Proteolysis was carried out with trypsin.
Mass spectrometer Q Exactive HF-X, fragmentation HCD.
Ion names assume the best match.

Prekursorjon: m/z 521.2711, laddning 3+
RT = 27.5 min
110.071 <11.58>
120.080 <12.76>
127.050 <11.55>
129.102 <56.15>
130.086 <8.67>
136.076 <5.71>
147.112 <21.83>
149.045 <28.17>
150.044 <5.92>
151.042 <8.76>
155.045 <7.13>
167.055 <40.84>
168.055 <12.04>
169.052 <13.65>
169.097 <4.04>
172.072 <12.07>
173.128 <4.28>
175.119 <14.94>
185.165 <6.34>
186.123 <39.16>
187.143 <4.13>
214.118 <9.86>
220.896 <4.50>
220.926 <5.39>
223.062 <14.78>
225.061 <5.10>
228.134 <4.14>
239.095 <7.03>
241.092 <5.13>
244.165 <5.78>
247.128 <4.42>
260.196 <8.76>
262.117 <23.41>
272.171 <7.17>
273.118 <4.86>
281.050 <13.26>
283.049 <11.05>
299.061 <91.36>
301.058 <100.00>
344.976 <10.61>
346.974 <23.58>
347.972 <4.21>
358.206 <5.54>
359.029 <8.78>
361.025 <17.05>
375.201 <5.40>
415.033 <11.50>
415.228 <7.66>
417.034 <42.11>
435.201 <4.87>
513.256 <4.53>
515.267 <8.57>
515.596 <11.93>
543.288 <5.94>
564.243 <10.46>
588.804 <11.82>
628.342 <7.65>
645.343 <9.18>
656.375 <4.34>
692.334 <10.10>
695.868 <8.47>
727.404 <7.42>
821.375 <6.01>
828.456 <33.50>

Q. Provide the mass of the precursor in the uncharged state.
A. 1560.791 Da = 3 × (m/z − 1.00728).

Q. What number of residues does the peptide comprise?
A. A total of 14 residues.

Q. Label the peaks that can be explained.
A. 147.112 y1 | 435.201 y4 | 564.243 y5 | 692.334 y6 | 821.375 y7 | 588.804 y10++ | 645.343 y11++ | 695.868 y12++ | 172.072 b2 | 273.118 b3 | 628.342 b6 | 129.102 y1-H2O | 130.086 y1-NH3 | 155.045 b2-NH3 | 515.267 parent-H2O+++ | 515.596 parent-NH3+++

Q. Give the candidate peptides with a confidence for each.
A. GNTLKNIEKECNAK - confident
Further peaks fit a co-eluting peptide: NVTAIQGPGGK/2 at m/z 521.29, with 214.118 b2 | 358.206 y4 | 415.228 y5 | 543.288 y6 | 656.375 y7 | 727.404 y8 | 828.456 y9